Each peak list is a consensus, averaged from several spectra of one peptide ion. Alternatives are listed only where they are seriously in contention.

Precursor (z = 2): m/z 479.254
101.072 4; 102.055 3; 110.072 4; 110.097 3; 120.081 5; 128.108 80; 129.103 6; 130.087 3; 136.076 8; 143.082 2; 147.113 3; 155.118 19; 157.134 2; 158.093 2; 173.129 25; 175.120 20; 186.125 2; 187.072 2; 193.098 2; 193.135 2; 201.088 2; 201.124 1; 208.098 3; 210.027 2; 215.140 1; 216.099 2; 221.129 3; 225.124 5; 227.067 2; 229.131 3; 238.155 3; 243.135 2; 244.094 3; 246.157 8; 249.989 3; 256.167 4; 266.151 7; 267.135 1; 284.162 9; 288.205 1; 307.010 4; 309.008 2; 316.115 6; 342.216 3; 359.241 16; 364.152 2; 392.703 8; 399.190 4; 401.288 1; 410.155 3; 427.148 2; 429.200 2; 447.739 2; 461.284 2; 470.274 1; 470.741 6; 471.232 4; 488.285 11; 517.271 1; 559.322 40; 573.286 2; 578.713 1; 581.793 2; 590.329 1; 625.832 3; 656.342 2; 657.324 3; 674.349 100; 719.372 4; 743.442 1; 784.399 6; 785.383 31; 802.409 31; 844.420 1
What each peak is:
175.12 y1 +R
246.16 y2 +A
359.24 y3 +I
488.29 y4 +E
559.32 y5 +A
674.35 y6 +D
802.41 y7 +Q
284.16 b2 +[+42.0106]-LQ
399.19 b3 +D
158.09 y1-NH3
229.13 y2-NH3
342.22 y3-NH3
470.27 y4-H2O
656.34 y6-H2O
657.32 y6-NH3
784.40 y7-H2O
785.38 y7-NH3
392.70 y7-H2O++
266.15 b2-H2O
267.14 b2-NH3
128.11 a1
256.17 a2
470.74 prec-NH3++
187.07 internal DA
201.09 internal AE
215.14 internal EI-CO
216.10 internal QD-CO
225.12 internal EI-H2O
243.14 internal EI
244.09 internal QD
316.12 internal DAE
429.20 internal DAEI
101.07 imm(Q)
102.06 imm(E)
Sequences that fit:
* [+42.0106]-LQDAEIAR, confident, 99%
PTMs: acetylation on the N-terminus
Formula: C40H68N12O15
Intensity explained: 75%
Bonds covered: 7 of 7
Protein's organism: Homo sapiens

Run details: The origin of the sample is Homo sapiens. Dissociation method: HCD.